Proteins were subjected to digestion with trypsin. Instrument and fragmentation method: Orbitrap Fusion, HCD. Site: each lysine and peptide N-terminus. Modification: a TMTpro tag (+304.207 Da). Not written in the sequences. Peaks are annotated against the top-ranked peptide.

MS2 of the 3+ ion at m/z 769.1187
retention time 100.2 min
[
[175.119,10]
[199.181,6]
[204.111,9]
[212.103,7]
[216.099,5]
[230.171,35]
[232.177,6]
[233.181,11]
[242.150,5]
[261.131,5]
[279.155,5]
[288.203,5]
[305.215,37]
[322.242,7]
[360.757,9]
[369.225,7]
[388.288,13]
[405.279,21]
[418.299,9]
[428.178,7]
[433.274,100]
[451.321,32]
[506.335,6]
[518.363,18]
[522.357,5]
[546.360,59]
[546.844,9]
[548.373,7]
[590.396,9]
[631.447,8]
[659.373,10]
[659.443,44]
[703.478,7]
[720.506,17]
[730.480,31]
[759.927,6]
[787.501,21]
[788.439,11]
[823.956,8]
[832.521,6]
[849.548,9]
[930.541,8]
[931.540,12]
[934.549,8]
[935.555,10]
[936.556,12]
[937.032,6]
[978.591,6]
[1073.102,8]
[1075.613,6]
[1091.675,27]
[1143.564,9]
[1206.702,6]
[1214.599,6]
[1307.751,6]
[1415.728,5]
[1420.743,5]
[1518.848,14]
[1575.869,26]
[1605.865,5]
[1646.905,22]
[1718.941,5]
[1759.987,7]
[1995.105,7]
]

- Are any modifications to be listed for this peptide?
  No reportable modification.

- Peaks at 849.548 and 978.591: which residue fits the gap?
  The difference is 129.043, which corresponds to glutamate (E), residue mass 129.043.

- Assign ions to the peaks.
  451.321 y(1), 720.506 y(3), 360.757 y(3)^2, 849.548 y(4), 978.591 y(5), 1091.675 y(6), 1206.702 y(7), 1307.751 y(8), 1518.848 y(10), 759.927 y(10)^2, 1575.869 y(11), 788.439 y(11)^2, 1646.905 y(12), 823.956 y(12)^2, 1759.987 y(13), 433.274 b(1), 546.360 b(2), 659.443 b(3), 730.480 b(4), 787.501 b(5), 590.396 y(2)-NH3, 703.478 y(3)-NH3, 832.521 y(4)-NH3, 405.279 a(1), 518.363 a(2), 631.447 a(3), 212.103 internal PN, 216.099 internal NT, 242.150 internal LAG, 428.178 internal PNTD, 305.215 whole tag

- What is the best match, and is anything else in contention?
  QLLAGPNTDLEELRK (very high)

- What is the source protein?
  TBC1 domain family, member 22a (Tbc1d22a, A0A8I5ZPV1), residues 200 to 214 (not unique: other genes encoding it, 1).

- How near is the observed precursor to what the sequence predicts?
  Theory gives m/z 769.1172; the error is then +1.9 ppm.

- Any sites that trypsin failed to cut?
  Count: 1. Location: after R14.